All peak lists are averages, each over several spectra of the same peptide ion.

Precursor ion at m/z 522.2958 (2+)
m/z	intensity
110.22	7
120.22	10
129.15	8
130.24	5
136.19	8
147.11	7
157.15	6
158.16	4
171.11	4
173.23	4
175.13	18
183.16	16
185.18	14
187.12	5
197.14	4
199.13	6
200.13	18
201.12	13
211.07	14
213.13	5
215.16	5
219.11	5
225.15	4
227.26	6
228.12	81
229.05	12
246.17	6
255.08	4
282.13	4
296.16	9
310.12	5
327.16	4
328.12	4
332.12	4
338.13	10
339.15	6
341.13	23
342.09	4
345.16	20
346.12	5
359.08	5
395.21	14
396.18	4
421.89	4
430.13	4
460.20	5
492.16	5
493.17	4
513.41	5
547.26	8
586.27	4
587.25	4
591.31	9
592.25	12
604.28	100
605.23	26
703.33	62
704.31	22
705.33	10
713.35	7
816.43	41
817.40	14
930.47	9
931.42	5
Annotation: y(1)-H2O at 157.15, y(1) at 175.13, a(2) at 200.13, b(2)-NH3 at 211.07, b(2) at 228.12, y(2) at 246.17, y(3)-H2O at 327.16, b(3) at 341.13, y(3) at 345.16, y(4) at 460.20, p-H2O²⁺ at 513.41, y(5) at 547.26, y(6)-H2O at 586.27, y(6)-NH3 at 587.25, y(6) at 604.28, y(6)+i at 605.23, y(7) at 703.33, y(7)+i at 704.31, y(8) at 816.43, y(8)+i at 817.40, y(9) at 930.47, y(9)+i at 931.42
Best match: LNLVGSDVAR - secure
PTMs: none; Backbone bonds with an ion: 9 of 9

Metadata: Species: Zea mays. Fragmentation = HCD. Low-resolution MS/MS; allow 0.5 m/z on fragment masses.